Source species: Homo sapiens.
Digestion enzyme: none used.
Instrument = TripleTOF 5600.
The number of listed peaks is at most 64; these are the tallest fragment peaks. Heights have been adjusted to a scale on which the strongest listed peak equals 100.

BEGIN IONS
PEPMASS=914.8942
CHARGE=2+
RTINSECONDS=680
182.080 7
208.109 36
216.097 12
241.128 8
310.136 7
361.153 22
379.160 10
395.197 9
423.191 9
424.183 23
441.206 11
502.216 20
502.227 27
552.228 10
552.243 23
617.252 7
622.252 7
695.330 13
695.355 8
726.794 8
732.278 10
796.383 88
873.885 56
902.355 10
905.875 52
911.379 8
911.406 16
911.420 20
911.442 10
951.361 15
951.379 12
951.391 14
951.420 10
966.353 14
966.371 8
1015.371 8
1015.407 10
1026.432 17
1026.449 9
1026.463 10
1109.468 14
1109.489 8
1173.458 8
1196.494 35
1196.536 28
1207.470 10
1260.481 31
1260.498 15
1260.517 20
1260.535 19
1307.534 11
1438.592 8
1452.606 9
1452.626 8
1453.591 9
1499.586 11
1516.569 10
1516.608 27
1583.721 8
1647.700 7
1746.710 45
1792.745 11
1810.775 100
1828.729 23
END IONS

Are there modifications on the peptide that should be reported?
Modified: yes (oxidation on M7).

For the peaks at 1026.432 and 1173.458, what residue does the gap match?
gap=147.026; residue=methionine (M) with oxidation; residue mass=147.035

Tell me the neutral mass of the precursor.
Result 1827.774 Da; calc: (m/z − 1.00728) × 2.

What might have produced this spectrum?
QPTNQSM(+15.99)DDTREDIY
Posterior probability: 99%

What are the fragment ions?
* 182.080 = y(1)
* 208.109 = b(2)-H2O
* 310.136 = b(3)-NH3
* 423.191 = b(4)-H2O
* 424.183 = b(4)-NH3
* 441.206 = b(4)
* 552.243 = b(5)-NH3
* 695.330 = y(5)
* 796.383 = y(6)
* 905.875 = p-H2O++
* 911.406 = y(7)
* 1015.371 = b(9)-H2O
* 1026.432 = y(8)
* 1109.468 = y(9)-CH4SO
* 1173.458 = y(9)
* 1196.494 = y(10)-CH4SO
* 1260.498 = y(10)
* 1438.592 = y(12)-CH4SO
* 1647.700 = b(14)

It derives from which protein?
CD226 antigen (CD226, Q15762), residues 308 to 322.

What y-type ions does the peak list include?
y1, y5, y6, y7, y8, y9 and y10.